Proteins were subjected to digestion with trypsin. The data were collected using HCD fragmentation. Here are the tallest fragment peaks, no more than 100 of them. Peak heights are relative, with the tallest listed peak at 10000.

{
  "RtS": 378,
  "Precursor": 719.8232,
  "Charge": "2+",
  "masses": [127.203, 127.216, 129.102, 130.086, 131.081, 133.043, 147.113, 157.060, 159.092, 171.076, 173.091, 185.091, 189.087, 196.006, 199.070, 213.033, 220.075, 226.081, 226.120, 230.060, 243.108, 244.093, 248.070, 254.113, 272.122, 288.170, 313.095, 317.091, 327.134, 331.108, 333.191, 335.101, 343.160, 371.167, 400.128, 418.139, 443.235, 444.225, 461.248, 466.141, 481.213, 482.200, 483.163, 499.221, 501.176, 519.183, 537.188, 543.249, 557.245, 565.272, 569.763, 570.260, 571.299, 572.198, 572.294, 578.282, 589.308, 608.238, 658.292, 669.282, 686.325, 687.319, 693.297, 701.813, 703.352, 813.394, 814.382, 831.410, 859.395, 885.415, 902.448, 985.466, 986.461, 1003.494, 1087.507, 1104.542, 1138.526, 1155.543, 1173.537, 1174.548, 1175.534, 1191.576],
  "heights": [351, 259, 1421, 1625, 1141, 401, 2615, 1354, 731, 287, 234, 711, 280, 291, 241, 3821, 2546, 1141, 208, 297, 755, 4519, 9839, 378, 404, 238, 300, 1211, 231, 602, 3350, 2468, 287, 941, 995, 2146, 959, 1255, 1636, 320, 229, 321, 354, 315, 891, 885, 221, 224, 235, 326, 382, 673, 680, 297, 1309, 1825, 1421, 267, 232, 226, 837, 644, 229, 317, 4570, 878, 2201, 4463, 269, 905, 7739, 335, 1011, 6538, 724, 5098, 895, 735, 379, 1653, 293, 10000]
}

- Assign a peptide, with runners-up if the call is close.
  SC(cam)STTAQNQQWK
Confidence: high, 99%
Close rivals: none found

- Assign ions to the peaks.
  y1-H2O (129.102), y1-NH3 (130.086), imm C(cam) (133.043), y1 (147.113), imm W (159.092), internal ST-H2O (171.076), internal TA (173.091), internal ST (189.087), a2 (220.075), b2-H2O (230.060), internal QN (243.108), b2 (248.070), b3-H2O (317.091), y2 (333.191), b3 (335.101), internal QNQ (371.167), b4-H2O (418.139), y3-NH3 (444.225), y3 (461.248), b5-H2O (519.183), internal NQQW (557.245), y4-H2O (571.299), y4 (589.308), b6 (608.238), y5-NH3 (686.325), y5 (703.352), y6-NH3 (814.382), y6 (831.410), y7-NH3 (885.415), y7 (902.448), y8-NH3 (986.461), y8 (1003.494), y9-NH3 (1087.507), y9 (1104.542), y10-NH3 (1174.548), y10 (1191.576)

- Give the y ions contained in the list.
  y1, y2, y3, y4, y5, y6, y7, y8, y9 and y10.